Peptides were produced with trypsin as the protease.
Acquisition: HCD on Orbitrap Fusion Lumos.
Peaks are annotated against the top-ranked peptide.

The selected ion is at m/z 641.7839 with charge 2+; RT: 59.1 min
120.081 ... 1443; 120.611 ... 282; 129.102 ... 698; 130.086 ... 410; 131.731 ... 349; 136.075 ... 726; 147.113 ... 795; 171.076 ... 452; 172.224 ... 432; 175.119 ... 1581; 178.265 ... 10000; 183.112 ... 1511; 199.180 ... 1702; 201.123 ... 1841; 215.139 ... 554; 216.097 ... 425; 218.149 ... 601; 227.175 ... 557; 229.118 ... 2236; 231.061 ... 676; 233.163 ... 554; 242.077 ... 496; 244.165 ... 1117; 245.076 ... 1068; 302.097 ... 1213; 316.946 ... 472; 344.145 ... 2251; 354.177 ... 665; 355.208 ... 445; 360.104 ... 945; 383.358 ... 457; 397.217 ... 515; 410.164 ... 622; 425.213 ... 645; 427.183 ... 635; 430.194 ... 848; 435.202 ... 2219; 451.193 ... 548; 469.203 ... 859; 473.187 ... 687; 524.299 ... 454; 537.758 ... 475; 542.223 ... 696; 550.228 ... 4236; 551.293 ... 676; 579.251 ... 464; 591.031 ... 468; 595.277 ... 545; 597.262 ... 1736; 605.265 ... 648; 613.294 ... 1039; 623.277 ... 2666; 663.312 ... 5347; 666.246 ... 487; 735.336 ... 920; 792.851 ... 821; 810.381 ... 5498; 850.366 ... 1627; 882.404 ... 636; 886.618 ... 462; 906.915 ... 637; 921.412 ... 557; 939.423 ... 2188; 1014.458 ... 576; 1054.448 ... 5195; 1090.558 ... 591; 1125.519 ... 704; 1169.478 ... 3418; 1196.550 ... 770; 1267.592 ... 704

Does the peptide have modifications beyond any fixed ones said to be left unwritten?
No, nothing to report.

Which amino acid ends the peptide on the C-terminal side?
Arginine, written R.

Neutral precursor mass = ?
Take the m/z, subtract 1.00728, multiply what remains by 2, and you get 1281.553 Da.

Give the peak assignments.
y1 at 175.119; y3 at 435.202; y4 at 550.228; y5 at 663.312; y6 at 810.381; y7 at 939.423; y8 at 1054.448; y9 at 1169.478; b2 at 229.118; b3 at 344.145; b4 at 473.187; y7-H2O at 921.412; a2 at 201.123; int DD at 231.061; int DE at 245.076; int DDE at 360.104; imm F at 120.081

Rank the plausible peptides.
LDDEFLDMER - confident, 99%
Probable co-eluting peptide: LLDDAMAADKSDEWFAK [z=3] - y1 at 147.113; y2 at 218.149; b2 at 227.175; y4 at 551.293; y7 at 882.404; y9 at 1125.519; y10 at 1196.550; y11 at 1267.592